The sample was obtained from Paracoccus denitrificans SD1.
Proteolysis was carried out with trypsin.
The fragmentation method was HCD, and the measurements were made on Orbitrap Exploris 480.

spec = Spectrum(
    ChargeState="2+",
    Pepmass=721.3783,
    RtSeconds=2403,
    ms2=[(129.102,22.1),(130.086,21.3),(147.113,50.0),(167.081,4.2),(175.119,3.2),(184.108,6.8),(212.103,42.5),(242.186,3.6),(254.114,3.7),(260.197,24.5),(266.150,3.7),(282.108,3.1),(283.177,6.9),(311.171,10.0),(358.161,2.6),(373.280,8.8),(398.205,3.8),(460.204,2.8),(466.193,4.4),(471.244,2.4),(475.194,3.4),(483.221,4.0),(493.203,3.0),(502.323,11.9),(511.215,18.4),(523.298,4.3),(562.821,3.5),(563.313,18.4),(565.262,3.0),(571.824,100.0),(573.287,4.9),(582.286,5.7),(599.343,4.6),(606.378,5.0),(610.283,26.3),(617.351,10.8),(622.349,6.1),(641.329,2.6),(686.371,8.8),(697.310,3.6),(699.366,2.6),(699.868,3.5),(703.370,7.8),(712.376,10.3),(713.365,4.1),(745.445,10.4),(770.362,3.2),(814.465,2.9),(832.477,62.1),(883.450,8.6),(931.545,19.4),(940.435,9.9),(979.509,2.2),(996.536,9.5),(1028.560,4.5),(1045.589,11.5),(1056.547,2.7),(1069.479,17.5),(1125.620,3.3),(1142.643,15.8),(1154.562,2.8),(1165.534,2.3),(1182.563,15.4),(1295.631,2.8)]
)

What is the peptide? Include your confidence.
* [Gln->pyro-Glu]-QSTPNVSKDELLK - 0.99

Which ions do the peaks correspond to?
129.10: y1-H2O, 130.09: y1-NH3, 147.11: y1, 184.11: internal-PN-CO, 212.10: internal-PN, 242.19: y2-H2O, 260.20: y2, 282.11: b3-H2O, 311.17: internal-PNV, 358.16: internal-DEL, 373.28: y3, 398.21: internal-PNVS, 460.20: internal-SKDE, 471.24: internal-DELL, 483.22: a5, 493.20: b5-H2O, 502.32: y4, 511.22: b5, 523.30: y9++, 562.82: y10-H2O++, 563.31: y10-NH3++, 571.82: y10++, 582.29: a6, 599.34: y5-H2O, 610.28: b6, 617.35: y5, 622.35: y11++, 641.33: internal-PNVSKD, 697.31: b7, 712.38: prec-H2O++, 745.45: y6, 814.47: y7-H2O, 832.48: y7, 931.55: y8, 940.44: b9, 1028.56: y9-NH3, 1045.59: y9, 1069.48: b10, 1125.62: y10-NH3, 1142.64: y10, 1154.56: a11, 1165.53: b11-NH3, 1182.56: b11